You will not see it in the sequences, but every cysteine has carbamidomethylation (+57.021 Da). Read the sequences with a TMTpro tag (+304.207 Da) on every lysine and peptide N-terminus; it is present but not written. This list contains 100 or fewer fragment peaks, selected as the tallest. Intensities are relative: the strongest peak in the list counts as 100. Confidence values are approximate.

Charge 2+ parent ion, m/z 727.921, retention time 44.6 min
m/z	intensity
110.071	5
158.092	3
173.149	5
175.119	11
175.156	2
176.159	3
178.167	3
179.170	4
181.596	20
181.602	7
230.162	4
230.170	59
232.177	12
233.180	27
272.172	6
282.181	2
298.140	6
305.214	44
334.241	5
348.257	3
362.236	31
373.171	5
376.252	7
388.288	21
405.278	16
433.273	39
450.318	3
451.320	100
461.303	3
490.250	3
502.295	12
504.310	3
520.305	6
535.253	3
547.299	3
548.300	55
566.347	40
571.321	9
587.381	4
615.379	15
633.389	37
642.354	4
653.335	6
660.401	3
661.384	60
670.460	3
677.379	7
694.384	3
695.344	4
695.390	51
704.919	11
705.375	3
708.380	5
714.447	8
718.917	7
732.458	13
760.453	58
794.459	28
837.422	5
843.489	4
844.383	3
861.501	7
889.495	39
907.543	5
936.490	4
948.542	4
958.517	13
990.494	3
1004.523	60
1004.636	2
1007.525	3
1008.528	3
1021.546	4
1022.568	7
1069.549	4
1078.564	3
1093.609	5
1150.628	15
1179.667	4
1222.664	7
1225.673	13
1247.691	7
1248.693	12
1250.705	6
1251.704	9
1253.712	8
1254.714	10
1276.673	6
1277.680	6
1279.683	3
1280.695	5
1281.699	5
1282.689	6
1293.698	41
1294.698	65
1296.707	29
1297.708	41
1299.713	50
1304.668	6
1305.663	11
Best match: GAS[+27.9949]IVEDK [fairly high]
PTMs: formylation on S3 | Elemental formula: C51[13C]14H109N11[15N]4O21 | Monoisotopic mass: 1453.8274 Da | Intensity explained: 49% | Bond coverage: 7 of 7 | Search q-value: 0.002 | Source protein: Glutamate dehydrogenase 1, mitochondrial (Glud1, P26443) | Protein positions: 77-84
Annotated peaks: 305.214: cleaved tag, 334.241: a1, 362.236: b1, 405.278: a2, 433.273: b2, 451.320: y1, 520.305: a3, 548.300: b3, 566.347: y2, 633.389: a4, 661.384: b4, 677.379: y3-H2O, 695.390: y3, 718.917: p-H2O²⁺, 732.458: a5, 760.453: b5, 794.459: y4, 861.501: a6, 889.495: b6, 907.543: y5, 1004.523: b7, 1022.568: y6, 1093.609: y7

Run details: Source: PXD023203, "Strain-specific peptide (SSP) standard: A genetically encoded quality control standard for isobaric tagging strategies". The sample originates from Mus musculus. The sample: material: liver; mixed channels: liver from 8 mouse strains (129S1/SvImJ, A/J, C57BL/6J, CAST/EiJ, NOD/ShiLtJ, NZO/HlLtJ, PWK/PhJ, WSB/EiJ). Enzymatic digestion was performed using trypsin. Run on Orbitrap Eclipse, fragmented with HCD.